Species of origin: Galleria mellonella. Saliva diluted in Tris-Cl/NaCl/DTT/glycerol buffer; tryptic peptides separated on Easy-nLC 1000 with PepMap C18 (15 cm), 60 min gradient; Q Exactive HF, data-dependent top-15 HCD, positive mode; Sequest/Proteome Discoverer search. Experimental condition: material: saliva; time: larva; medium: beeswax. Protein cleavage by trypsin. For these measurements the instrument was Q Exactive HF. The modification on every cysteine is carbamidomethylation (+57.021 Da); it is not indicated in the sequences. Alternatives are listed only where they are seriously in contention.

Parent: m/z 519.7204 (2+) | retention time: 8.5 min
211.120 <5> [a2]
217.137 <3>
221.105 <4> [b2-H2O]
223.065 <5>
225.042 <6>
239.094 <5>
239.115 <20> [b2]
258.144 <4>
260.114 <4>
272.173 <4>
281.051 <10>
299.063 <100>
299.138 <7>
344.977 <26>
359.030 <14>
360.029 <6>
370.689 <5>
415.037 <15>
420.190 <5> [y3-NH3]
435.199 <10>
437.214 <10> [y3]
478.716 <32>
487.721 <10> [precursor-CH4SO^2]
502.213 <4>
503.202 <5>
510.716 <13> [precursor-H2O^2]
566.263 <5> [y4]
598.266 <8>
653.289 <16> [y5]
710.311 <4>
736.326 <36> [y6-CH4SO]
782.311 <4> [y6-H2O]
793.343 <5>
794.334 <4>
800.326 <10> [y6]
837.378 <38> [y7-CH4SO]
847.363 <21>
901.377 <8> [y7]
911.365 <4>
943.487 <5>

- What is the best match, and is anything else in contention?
  HTM(+15.99)SEFDR
ID confidence: 99%

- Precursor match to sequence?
  Compared with the calculated m/z (519.7191), the error amounts to +2.5 ppm.